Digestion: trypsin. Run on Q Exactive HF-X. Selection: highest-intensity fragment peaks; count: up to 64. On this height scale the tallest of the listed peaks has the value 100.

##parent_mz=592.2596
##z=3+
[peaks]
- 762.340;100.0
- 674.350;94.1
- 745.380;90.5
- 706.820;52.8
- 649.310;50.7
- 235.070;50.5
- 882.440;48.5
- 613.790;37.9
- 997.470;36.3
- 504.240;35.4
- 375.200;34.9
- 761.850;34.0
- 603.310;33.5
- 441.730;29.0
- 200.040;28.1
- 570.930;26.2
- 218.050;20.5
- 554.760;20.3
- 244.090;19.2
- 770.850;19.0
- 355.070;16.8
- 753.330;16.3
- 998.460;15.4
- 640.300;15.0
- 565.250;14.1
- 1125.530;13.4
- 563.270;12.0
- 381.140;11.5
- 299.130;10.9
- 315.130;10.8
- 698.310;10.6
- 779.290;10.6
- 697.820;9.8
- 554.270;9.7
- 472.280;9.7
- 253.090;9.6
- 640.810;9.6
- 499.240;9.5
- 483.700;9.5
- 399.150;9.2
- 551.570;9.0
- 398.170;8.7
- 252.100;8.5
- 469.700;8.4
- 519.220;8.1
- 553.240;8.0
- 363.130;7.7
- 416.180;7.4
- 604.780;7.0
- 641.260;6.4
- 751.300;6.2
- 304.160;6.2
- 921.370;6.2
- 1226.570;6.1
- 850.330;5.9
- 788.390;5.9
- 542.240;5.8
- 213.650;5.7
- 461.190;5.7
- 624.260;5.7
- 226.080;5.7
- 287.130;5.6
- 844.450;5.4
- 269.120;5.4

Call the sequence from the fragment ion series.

Precursor (3+) at m/z 592.2596: neutral mass 1773.757 Da.

y fragments, read from the C-terminus, starting with one water and one proton (19.018):
y2 304.160: +285.142 = possibly E + R, or V + W (order not shown)
y3 375.200: +71.040 = A
y4 504.240: +129.040 = E
y5 603.310: +99.070 = V
y6 674.350: +71.040 = A
y7 745.380: +71.030 = A
y8 882.440: +137.060 = H
y9 997.470: +115.030 = D
y10 1125.530: +128.060 = Q
y11 1226.570: +101.040 = T
MH+ minus the last y ion: 548.19 = an open gap

From the N-terminus, the b series, with one proton (1.007) as its origin:
b2 235.070: +234.063 = possibly C + M, or M(+15.99) + S (order not shown)
b3 363.130: +128.060 = Q

Across the two ladders, b 363.130 to the complement of y 1226.570: 186.07 = possibly W, or A + D, or E + G (order not shown)

That gives [234.063]Q[186.07]TQDHAAVEA[285.142]; these steps do not settle the rest.

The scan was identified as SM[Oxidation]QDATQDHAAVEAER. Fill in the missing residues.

234.063 = SM[Oxidation] (calculated 234.067)
186.07 = DA (calculated 186.064)
285.142 = ER (calculated 285.144)
Peptide mass: 1773.759 Da (calculated).

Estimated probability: 0.99
Ions assigned:
ion	m/z
y(14)-NH3 2+	762.340
y(6)	674.350
y(7)	745.380
y(13) 2+	706.820
y(12) 2+	649.310
b(2)	235.070
y(8)	882.440
y(11) 2+	613.790
y(9)	997.470
y(4)	504.240
y(3)	375.200
y(14)-H2O 2+	761.850
y(5)	603.310
y(8) 2+	441.730
precursor-CH4SO 3+	570.930
y(10)-NH3 2+	554.760
int(QD)	244.090
y(14) 2+	770.850
y(12)-H2O 2+	640.300
y(10)	1125.530
y(10) 2+	563.270
int(QDA)	315.130
y(13)-NH3 2+	698.310
y(13)-H2O 2+	697.820
y(10)-H2O 2+	554.270
int(DH)	253.090
y(9) 2+	499.240
b(3)	363.130
int(QDAT)	416.180
y(11)-H2O 2+	604.780
y(2)	304.160
y(11)	1226.570
y(2)-NH3	287.130